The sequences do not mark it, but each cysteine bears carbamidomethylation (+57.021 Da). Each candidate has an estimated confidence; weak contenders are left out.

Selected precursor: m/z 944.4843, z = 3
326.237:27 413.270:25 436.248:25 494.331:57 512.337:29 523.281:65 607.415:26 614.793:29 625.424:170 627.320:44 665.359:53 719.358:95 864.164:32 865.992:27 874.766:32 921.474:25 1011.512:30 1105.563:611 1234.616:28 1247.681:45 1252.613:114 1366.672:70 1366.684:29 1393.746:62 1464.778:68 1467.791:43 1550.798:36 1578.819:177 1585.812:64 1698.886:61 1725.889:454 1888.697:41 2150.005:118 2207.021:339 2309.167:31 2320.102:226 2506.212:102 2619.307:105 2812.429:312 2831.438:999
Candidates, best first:
1. VLLSVLGN(deam)HQGAGFANFPSQQAASAFAK - 45%
2. VLLSVLGNHQGAGFANFPSQQAASAFAK with an M+1 precursor - 20%
3. VLLSVLGNHQ(deam)GAGFANFPSQQAASAFAK - 15%
4. VLLSVLGNHQGAGFAN(deam)FPSQQAASAFAK - 15%
Neutral mass: 2830.431 Da
Ion assignments, assuming the first: 436.25 y4, 523.28 y5, 665.36 y7, 921.47 y9, 1105.56 y11, 1252.61 y12, 1366.67 y13, 719.36 y14++, 2150.01 y21, 2207.02 y22, 2320.10 y23, 2506.21 y25, 2619.31 y26, 1366.68 y27++, 413.27 b4, 512.34 b5, 625.42 b6, 1247.68 b13, 2309.17 b23, 1234.62 y12-H2O, 494.33 b5-H2O, 607.42 b6-H2O, 1011.51 b20-NH3++, 2831.44 parent

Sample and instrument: The peptides result from digestion with trypsin. Spectra were acquired by CID fragmentation; the instrument was timsTOF Pro.